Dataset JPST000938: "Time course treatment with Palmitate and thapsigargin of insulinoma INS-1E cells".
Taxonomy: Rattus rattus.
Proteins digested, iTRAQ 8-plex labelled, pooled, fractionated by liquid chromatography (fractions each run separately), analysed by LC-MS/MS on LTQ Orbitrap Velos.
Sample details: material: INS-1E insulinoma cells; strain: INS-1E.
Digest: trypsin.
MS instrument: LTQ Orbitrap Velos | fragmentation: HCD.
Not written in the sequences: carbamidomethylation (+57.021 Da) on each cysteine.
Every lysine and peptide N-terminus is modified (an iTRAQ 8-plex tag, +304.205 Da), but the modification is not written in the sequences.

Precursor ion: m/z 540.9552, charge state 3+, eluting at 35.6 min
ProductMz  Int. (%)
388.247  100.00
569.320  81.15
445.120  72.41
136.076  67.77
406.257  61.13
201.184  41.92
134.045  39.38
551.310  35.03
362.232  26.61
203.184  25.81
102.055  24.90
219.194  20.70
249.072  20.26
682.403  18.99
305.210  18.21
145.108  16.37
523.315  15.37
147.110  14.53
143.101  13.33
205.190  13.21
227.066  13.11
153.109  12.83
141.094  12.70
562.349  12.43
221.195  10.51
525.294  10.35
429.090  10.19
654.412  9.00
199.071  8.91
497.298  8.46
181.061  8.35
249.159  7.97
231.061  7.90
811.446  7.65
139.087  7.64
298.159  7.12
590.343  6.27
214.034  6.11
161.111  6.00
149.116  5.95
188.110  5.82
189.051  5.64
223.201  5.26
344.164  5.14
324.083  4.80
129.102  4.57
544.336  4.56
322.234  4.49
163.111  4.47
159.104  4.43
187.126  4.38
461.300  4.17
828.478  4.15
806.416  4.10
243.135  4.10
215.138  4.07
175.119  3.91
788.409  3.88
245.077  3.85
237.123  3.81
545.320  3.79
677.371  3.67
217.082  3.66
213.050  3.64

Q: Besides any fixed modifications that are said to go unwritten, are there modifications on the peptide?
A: None to report.

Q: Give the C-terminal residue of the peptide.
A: That is aspartate (D).

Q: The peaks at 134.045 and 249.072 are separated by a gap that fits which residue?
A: The gap equals 115.027 and corresponds to aspartate (D), which has a residue mass of 115.027.

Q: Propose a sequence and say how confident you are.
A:
1. TYIEKEDD [0.99]

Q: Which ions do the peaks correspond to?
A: 569.320 is b2 | 136.076 is imm Y | 406.257 is b1 | 134.045 is y1 | 551.310 is b2-H2O | 102.055 is imm E | 249.072 is y2 | 682.403 is b3 | 305.210 is whole tag | 654.412 is a3 | 231.061 is y2-H2O | 811.446 is b4 | 806.416 is internal EKED | 677.371 is internal KED

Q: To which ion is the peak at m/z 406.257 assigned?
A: The ion b1 accounts for m/z 406.257: the first residue (T), charge 1+.

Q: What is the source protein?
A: Nuclear speckle splicing regulatory protein 1 (Nsrp1, Q4FZU3, Rattus norvegicus), residues 540 to 547.

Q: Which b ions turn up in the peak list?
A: b1, b2, b3 and b4.

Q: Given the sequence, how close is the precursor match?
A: Since the calculated m/z is 540.9574, the error works out to -4.1 ppm.